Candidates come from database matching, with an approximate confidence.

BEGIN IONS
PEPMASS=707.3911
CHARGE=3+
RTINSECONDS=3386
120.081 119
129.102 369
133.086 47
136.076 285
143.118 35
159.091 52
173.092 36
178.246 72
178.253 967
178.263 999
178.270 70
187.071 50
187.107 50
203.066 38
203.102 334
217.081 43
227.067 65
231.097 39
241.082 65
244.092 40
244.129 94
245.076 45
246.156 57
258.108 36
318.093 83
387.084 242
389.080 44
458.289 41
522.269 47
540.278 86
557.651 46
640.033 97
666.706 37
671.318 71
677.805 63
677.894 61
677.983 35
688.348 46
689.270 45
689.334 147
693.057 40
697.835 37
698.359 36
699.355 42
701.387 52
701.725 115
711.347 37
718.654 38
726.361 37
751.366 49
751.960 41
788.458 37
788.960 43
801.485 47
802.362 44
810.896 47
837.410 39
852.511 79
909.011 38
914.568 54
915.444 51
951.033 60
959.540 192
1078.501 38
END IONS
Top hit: SDDVKEQIYKLAKKGLTPS, confident
Formula: C94H158N24O31 | Cleavages seen: 11 of 18 | From protein: Small ribosomal subunit protein uS15 (RPS13, P62277) | Taxon: Homo sapiens
Peak annotations: 136.076 -> imm Y, 203.066 -> b2, 203.102 -> y2, 318.093 -> b3, 701.387 -> precursor-H2O+++, 701.725 -> precursor-NH3+++, 788.458 -> y14++, 788.960 -> y14++ isotope, 801.485 -> y8, 802.362 -> b7, 852.511 -> y15++, 909.011 -> b16++, 914.568 -> y9, 915.444 -> b8, 951.033 -> b17-NH3++, 959.540 -> b17++, 1078.501 -> b9

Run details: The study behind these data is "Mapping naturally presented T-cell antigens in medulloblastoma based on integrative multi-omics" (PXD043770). The material is from Homo sapiens. Experimental condition: material: brain tumor tissue; clinical group: medulloblastoma; extract: HLA class II immunoprecipitation (Tü39 and L243). No protease step here; the peptides were measured undigested. Instrument = Orbitrap Fusion Lumos; fragmentation = HCD.